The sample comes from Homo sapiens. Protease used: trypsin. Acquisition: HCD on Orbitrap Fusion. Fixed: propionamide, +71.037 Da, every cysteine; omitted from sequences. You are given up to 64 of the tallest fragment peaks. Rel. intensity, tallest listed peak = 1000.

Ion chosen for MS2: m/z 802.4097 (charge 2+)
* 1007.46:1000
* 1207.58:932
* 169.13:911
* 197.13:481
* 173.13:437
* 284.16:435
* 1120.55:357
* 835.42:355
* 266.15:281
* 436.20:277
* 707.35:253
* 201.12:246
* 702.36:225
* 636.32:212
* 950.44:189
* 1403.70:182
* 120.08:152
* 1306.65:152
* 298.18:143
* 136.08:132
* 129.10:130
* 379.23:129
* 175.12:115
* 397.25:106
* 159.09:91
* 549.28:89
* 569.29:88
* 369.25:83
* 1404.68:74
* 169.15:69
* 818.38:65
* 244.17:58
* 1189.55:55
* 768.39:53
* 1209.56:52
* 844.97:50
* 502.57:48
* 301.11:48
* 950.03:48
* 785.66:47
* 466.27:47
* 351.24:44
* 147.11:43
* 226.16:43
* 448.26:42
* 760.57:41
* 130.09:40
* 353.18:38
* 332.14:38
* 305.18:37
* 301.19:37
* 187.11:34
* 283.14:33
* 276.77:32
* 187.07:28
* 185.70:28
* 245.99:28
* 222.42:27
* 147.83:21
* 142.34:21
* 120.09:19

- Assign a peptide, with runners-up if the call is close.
  SLPVSLGDQASISCR (prob. 99%)

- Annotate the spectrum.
  175.12 -> y1, 436.20 -> y3, 549.28 -> y4, 636.32 -> y5, 707.35 -> y6, 835.42 -> y7, 950.44 -> y8, 1007.46 -> y9, 1120.55 -> y10, 1207.58 -> y11, 1306.65 -> y12, 1403.70 -> y13, 702.36 -> y13^2+, 201.12 -> b2, 298.18 -> b3, 397.25 -> b4, 332.14 -> y2-NH3, 818.38 -> y7-NH3, 379.23 -> b4-H2O, 466.27 -> b5-H2O, 173.13 -> a2, 369.25 -> a4, 169.13 -> int. PV-CO, 187.11 -> int. VS, 197.13 -> int. PV, 266.15 -> int. PVS-H2O, 284.16 -> int. PVS, 301.11 -> int. GDQ, 569.29 -> int. PVSLGD

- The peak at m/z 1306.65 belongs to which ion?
  m/z 1306.65 is due to y12, that is, the last 12 residues (VSLGDQASISCR), charge 1+.